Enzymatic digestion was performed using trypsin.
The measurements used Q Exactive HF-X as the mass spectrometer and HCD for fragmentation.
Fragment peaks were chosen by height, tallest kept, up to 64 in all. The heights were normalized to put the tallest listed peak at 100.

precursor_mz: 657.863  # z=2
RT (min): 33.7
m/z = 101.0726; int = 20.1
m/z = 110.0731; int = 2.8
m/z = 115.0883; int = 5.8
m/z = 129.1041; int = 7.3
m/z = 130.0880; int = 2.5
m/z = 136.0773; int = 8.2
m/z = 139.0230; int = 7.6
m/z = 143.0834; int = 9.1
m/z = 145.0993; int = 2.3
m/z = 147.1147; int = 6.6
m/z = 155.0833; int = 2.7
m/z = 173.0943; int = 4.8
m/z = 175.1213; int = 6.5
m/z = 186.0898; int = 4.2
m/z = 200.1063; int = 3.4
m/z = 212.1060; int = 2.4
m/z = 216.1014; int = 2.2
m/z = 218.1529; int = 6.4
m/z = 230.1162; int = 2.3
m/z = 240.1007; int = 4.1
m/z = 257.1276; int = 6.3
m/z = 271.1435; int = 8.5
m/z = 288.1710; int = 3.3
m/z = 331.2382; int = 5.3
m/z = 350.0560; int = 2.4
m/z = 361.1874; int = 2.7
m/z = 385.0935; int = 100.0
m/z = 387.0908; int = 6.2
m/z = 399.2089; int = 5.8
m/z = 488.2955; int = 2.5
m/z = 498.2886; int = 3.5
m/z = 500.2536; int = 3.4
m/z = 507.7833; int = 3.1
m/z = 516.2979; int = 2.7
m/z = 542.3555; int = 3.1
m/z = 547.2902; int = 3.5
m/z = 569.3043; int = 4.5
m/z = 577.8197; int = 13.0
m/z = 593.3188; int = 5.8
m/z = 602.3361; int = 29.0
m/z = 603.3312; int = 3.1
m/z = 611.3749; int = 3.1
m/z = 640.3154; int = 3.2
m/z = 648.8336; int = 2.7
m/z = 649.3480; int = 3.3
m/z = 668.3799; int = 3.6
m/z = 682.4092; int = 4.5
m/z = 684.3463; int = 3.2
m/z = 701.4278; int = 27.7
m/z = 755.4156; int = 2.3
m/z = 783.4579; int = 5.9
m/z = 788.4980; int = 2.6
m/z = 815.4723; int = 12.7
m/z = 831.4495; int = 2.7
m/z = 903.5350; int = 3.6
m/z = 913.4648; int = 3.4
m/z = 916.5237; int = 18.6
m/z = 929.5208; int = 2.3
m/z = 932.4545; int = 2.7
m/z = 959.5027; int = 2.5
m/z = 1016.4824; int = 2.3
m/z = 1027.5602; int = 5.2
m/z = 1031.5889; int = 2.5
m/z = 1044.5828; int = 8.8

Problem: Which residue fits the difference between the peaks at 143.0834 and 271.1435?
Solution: They sit 128.0601 apart, and that matches glutamine (Q) (residue mass 128.0586).

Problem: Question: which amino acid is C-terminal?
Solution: The residue is lysine (K).

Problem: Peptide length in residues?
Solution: A total of 13 residues.

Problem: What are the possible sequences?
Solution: AAQQTNPSSVLAK
Posterior probability: 99%

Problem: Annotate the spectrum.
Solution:
Imm-Q	101.0726
a2	115.0883
y1-H2O	129.1041
y1-NH3	130.0880
b2	143.0834
y1	147.1147
y2	218.1529
b3	271.1435
y3	331.2382
b5	500.2536
y11-H2O(2+)	577.8197
precursor-NH3(2+)	649.3480
y7	701.4278
y8	815.4723
y9	916.5237
y10-NH3	1027.5602
y10	1044.5828